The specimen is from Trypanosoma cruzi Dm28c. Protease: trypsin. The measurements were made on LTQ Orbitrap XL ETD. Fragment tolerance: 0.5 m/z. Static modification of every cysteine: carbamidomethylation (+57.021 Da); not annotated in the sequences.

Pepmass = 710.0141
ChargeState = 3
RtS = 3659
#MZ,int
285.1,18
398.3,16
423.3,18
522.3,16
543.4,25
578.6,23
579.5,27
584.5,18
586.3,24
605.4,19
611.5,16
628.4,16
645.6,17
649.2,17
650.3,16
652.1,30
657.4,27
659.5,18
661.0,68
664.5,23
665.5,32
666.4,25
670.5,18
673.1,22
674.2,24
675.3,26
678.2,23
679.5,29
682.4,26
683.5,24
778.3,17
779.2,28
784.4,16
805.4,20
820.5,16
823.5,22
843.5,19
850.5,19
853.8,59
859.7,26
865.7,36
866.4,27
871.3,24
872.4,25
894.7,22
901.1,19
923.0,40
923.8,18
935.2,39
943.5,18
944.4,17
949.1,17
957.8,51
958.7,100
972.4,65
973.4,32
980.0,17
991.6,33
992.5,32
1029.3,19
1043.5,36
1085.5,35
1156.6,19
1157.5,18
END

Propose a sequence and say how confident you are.
NVAIADGEMAIAEEQYYIK
Reliability: 99%

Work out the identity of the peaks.
b(3) 285.1, b(4) 398.3, y(3) 423.3, y(8)^2+ 522.3, b(11)^2+ 543.4, y(9)^2+ or b(12)^2+ 578.6, y(4) 586.3, y(6) 843.5, b(16)^2+ 853.8, y(15)^2+ 865.7, b(17)^2+ 935.2, y(17)^2+ 957.8, y(7) or b(10) 972.4, b(18)^2+ 991.6, y(8) 1043.5, b(11) 1085.5, y(9) or b(12) 1156.6

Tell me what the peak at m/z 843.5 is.
For m/z 843.5, the assignment is y(6): the last 6 residues (EQYYIK), charge 1+.

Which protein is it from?
Paraflagellar rod protein 2 (C3747_6g397, A0A2V2XIE3), residues 220 to 238; the same sequence is also encoded elsewhere (other genes: 11).